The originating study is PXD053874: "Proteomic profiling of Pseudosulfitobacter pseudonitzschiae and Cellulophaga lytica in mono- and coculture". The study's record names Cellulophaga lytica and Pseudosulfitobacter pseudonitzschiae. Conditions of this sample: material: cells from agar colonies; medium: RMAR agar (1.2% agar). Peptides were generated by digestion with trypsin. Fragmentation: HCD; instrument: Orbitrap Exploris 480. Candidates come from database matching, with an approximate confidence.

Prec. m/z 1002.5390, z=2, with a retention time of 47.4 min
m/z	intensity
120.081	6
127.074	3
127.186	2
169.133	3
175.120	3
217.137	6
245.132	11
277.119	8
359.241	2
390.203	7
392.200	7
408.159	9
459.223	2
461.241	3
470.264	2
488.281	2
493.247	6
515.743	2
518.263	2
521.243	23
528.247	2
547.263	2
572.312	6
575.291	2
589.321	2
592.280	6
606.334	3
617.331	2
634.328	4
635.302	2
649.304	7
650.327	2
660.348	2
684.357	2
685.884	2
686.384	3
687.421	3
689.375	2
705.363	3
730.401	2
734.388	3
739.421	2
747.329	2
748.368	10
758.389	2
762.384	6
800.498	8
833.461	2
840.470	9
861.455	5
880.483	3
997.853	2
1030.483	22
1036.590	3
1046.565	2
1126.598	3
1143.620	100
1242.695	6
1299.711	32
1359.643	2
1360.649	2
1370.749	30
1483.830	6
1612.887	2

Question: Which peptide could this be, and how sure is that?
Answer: IMFEIAGVPMDIAKEALR
P(correct): 99%
Close rivals: -

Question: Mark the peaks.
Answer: {"120.08": "imm. F", "175.12": "y1", "217.14": "a2", "245.13": "b2", "277.12": "internal FE", "359.24": "y3", "390.20": "internal FEI", "392.20": "b3", "408.16": "internal MFE", "461.24": "internal FEIA", "488.28": "y4", "493.25": "a4", "521.24": "b4", "528.25": "internal PMDIA", "572.31": "y10++", "606.33": "a5", "634.33": "b5", "685.88": "y13++", "686.38": "y13++ M+1", "687.42": "y6", "705.36": "b6", "734.39": "a7", "762.38": "b7", "800.50": "y7", "833.46": "a8", "861.46": "b8", "880.48": "y16++", "1046.57": "y9", "1126.60": "y10-NH3", "1143.62": "y10", "1242.70": "y11", "1299.71": "y12", "1370.75": "y13", "1483.83": "y14", "1612.89": "y15"}

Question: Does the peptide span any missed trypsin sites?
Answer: The number of missed sites is 1: after K14.

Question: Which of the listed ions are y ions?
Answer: y1, y3, y4, y6, y7, y9, y10, y11, y12, y13, y14, y15 and y16.

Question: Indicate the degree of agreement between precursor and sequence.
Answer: Referenced to the computed m/z of 1002.5365, the error is +2.5 ppm.

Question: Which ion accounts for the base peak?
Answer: The signal at m/z 1143.620 corresponds to y10, namely the last 10 residues (PMDIAKEALR), charge 1+.